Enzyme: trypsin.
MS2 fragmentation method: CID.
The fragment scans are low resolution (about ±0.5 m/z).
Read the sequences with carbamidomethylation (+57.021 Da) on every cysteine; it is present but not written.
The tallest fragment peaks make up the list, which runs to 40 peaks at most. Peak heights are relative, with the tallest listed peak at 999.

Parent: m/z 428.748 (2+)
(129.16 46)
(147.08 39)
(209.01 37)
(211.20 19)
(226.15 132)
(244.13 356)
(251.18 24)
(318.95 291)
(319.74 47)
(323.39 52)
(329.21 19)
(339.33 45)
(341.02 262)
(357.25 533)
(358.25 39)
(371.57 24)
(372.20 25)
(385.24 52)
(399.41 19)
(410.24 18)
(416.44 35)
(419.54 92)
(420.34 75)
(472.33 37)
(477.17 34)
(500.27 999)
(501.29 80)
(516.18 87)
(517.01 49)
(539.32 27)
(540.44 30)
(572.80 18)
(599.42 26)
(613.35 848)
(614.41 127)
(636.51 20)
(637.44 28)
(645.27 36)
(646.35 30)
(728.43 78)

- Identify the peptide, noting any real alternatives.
  RVEDIPK
Estimated probability: 99%
Close rivals: -

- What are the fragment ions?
  147.08 is y1, 226.15 is y2-H2O, 244.13 is y2, 339.33 is y3-H2O, 357.25 is y3 or a3, 385.24 is b3, 419.54 is prec-H2O²⁺, 472.33 is y4, 500.27 is b4, 501.29 is b4+i, 613.35 is b5, 614.41 is b5+i

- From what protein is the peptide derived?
  Acetolactate synthase (ilvB, A0A0H3K9N7), residues 164 to 170.

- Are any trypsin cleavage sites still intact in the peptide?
  1 missed, following R1.